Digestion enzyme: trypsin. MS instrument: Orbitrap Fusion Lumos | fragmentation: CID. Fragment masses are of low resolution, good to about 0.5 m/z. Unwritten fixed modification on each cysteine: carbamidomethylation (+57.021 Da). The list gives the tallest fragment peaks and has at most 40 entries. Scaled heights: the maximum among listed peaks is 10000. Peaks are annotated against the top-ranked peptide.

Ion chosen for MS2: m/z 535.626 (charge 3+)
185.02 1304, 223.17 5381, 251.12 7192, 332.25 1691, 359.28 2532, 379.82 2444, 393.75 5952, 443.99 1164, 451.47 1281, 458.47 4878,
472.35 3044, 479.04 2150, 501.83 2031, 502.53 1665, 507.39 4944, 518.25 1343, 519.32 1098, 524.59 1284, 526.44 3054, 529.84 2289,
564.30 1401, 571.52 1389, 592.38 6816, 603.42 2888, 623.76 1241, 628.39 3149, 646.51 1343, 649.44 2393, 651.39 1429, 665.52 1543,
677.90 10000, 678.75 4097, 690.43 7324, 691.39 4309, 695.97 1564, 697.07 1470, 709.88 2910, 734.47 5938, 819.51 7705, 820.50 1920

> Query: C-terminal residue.
Arginine, R.

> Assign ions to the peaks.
[(677.90, "y(12)^2"), (819.51, "y(7)"), (690.43, "y(6)"), (251.12, "b(2)"), (592.38, "b(5)"), (393.75, "b(7)^2"), (734.47, "y(13)^2"), (223.17, "a(2)"), (507.39, "y(9)^2"), (458.47, "b(8)^2"), (691.39, "y(6) M+1"), (628.39, "y(11)^2"), (472.35, "y(4)"), (603.42, "y(5)"), (359.28, "y(3)"), (649.44, "b(6)"), (529.84, "precursor-H2O^3"), (479.04, "y(8)^2"), (501.83, "b(9)^2"), (820.50, "y(7) M+1"), (332.25, "b(3)-H2O"), (623.76, "b(11)^2")]

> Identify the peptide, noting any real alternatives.
HIVLEGHESMLALR (0.99)

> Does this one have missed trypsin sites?
There are none.